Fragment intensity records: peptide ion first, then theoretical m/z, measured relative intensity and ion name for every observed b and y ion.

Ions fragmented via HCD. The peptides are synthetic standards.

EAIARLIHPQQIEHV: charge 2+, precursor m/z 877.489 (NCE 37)
255.145  549 "y2"
314.171  40 "b3"
384.188  110 "y3"
452.772  120 "b8 2+"
497.272  50 "y4"
541.309  180 "b5"
565.327  230 "b10 2+"
625.330  70 "y5"
629.357  310 "b11 2+"
654.393  80 "b6"
685.899  130 "b12 2+"
750.420  130 "b13 2+"
767.477  230 "b7"
818.950  50 "b14 2+"
850.442  160 "y7"
904.536  999 "b8"
1129.648  90 "b10"
1257.706  70 "b11"
1499.833  140 "b13"

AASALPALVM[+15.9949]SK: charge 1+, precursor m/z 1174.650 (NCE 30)
147.113  40 "y1"
234.145  30 "y2"
301.151  160 "b4"
381.180  250 "y3"
414.235  240 "b5"
480.249  250 "y4"
511.287  60 "b6"
582.325  200 "b7"
593.333  220 "y5"
695.409  220 "b8"
761.423  999 "y7"
794.477  130 "b9"
874.507  80 "y8"
941.512  40 "b10"
1032.576  50 "y10"

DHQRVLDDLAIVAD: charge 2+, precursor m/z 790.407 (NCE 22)
205.082  30 "y2"
253.093  20 "b2"
304.150  100 "y3"
417.234  30 "y4"
488.271  20 "y5"
490.233  10 "b8 2+"
546.775  100 "b9 2+"
582.294  929 "b10 2+"
638.836  999 "b11 2+"
688.370  729 "b12 2+"
723.889  320 "b13 2+"
732.894  10 "y13 2+"
749.405  20 "b6"
864.432  20 "b7"
979.459  20 "b8"
1092.543  40 "b9"
1163.580  140 "b10"
1276.664  140 "b11"
1375.733  10 "b12"

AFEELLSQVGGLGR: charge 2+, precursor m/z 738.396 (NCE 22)
175.119  40 "y1"
219.113  110 "b2"
232.140  270 "y2"
345.224  60 "y3"
348.155  90 "b3"
402.246  210 "y4"
459.267  589 "y5"
477.198  190 "b4"
558.336  370 "y6"
564.822  30 "y11 2+"
590.282  380 "b5"
629.344  120 "y12 2+"
686.394  260 "y7"
702.878  20 "y13 2+"
703.366  410 "b6"
773.426  999 "y8"
790.398  110 "b7"
886.510  589 "y9"
918.457  110 "b8"
999.595  200 "y10"
1017.525  260 "b9"
1074.547  90 "b10"
1128.637  140 "y11"
1131.568  40 "b11"
1244.652  100 "b12"
1257.680  90 "y12"
1301.674  30 "b13"

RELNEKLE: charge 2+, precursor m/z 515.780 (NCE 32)
148.060  170 "y1"
261.145  370 "y2"
286.151  50 "b2"
385.711  70 "b6 2+"
389.239  50 "y3"
399.235  110 "b3"
442.253  939 "b7 2+"
513.278  350 "b4"
642.321  999 "b5"
770.416  909 "b6"
883.500  40 "b7"

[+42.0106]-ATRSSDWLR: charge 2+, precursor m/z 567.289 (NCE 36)
175.119  999 "y1"
215.103  60 "b2"
288.203  80 "y2"
371.204  100 "b3"
423.691  10 "b7 2+"
458.236  20 "b4"
460.241  30 "y7 2+"
474.282  799 "y3"
510.765  20 "y8 2+"
545.268  90 "b5"
589.309  40 "y4"
660.295  679 "b6"
676.341  60 "y5"
763.373  200 "y6"
846.374  180 "b7"
959.458  80 "b8"